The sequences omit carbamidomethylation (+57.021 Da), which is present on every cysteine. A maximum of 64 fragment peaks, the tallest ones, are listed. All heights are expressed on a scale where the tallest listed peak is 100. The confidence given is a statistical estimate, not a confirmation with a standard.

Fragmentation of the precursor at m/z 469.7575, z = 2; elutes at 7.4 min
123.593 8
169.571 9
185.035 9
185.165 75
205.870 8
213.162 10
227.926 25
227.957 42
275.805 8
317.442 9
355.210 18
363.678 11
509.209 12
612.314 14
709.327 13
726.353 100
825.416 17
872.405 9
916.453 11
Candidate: LVNEQHAK, probability 98%
Mods: none
Monoisotopic mass: 937.4981 Da
Bonds covered: 4 of 7
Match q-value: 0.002
Precursor neutral mass: 937.500 Da
Stretches of unproven order: E4-Q5, H6-K8
Explained peaks: 726.353 (y6), 185.165 (a2), 355.210 (y3), 825.416 (y7), 612.314 (y5), 709.327 (y6-NH3), 509.209 (NEQH internal), 363.678 (y6++), 213.162 (b2)

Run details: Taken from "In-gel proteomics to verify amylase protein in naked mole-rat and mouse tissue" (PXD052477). The study covers Mus musculus and Heterocephalus glaber. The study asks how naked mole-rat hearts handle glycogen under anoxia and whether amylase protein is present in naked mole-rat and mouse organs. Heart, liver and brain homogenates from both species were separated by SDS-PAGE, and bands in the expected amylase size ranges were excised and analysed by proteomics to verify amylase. Sample conditions: extract: in-gel tryptic digest. Protease: trypsin. Spectra were recorded on Orbitrap Exploris 480 using HCD fragmentation.